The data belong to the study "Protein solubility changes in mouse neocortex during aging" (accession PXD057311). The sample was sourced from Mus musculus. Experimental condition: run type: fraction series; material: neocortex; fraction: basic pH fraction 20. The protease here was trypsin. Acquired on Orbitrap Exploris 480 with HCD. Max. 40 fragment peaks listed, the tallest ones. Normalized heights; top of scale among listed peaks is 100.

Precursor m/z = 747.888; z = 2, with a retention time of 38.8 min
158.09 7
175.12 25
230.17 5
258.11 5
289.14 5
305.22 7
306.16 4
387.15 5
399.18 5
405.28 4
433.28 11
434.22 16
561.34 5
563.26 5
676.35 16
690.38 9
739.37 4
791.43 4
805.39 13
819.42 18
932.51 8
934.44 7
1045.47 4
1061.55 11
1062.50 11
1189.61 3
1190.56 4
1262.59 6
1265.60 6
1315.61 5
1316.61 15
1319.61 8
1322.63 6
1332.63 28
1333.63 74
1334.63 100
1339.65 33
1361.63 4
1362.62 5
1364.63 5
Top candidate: (tmtpro)-QQEELEQMR [very strong, 99%]
Molecular formula: C55[13C]7H104N16[15N]2O22S
Intensity explained: 39%
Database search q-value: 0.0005
Protein's organism: Mus musculus
Order not shown by the fragments: none
Annotation: y1 at 175.12 | y2 at 306.16 | y3 at 434.22 | y4 at 563.26 | y5 at 676.35 | y6 at 805.39 | y7 at 934.44 | y8 at 1062.50 | b1 at 433.28 | b2 at 561.34 | b3 at 690.38 | b4 at 819.42 | b5 at 932.51 | b6 at 1061.55 | b7 at 1189.61 | y1-NH3 at 158.09 | y2-NH3 at 289.14 | y8-NH3 at 1045.47 | a1 at 405.28 | a4 at 791.43 | precursor-NH3++ at 739.37 | int QEE at 387.15 | whole tag at 305.22